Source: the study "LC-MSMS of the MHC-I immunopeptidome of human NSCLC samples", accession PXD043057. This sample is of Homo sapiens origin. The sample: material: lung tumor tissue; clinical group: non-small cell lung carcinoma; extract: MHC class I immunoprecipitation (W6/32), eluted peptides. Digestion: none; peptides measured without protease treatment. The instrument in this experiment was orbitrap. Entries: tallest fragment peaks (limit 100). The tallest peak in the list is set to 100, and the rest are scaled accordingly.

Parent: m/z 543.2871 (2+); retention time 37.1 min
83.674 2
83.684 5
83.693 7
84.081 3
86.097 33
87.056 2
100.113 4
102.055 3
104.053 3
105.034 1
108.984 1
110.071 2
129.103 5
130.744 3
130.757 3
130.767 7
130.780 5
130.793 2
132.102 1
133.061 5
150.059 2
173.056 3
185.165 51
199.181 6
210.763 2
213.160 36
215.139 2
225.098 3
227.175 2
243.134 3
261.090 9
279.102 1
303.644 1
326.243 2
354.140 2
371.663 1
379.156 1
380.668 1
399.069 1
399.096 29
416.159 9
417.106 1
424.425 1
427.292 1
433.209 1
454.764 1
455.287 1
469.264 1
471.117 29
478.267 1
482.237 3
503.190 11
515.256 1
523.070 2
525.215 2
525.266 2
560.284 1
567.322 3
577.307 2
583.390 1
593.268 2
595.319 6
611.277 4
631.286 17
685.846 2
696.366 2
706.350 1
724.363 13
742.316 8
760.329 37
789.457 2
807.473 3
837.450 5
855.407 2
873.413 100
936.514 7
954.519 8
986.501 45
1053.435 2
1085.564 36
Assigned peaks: 150.059 = y1 +M | 279.102 = y2 +E | 416.159 = y3 +H | 503.190 = y4 +S | 631.286 = y5 +K | 760.329 = y6 +E | 380.668 = y6++ | 873.413 = y7 +I | 986.501 = y8 +L | 213.160 = b2 +VL | 326.243 = b3 +I | 455.287 = b4 +E | 807.473 = b7 +KSH | 936.514 = b8 +E | 261.090 = y2-H2O | 742.316 = y6-H2O | 371.663 = y6-H2O++ | 855.407 = y7-H2O | 789.457 = b7-H2O | 185.165 = a2 | 427.292 = a4 | 1085.564 = p | 199.181 = internal LI-CO | 215.139 = internal IE-CO | 225.098 = internal SH | 227.175 = internal LI | 243.134 = internal IE | 354.140 = internal SHE | 482.237 = internal EKSH | 84.081 = immonium K-NH3 | 86.097 = immonium L/I | 102.055 = immonium E | 104.053 = immonium M | 110.071 = immonium H
Suggested sequence: VLIEKSHEM
Confidence: 0.99
Competing matches: none
Modified residues: none
Calculated mass: 1084.5587 Da
Backbone bonds with an ion: 8 of 8
From protein: Uveal autoantigen with coiled-coil domains and ankyrin repeats (UACA, Q9BZF9)
Position in protein: 1049-1057
Taxon: Homo sapiens
Observed mass: 1084.560 Da
Residues whose order the peaks leave open: none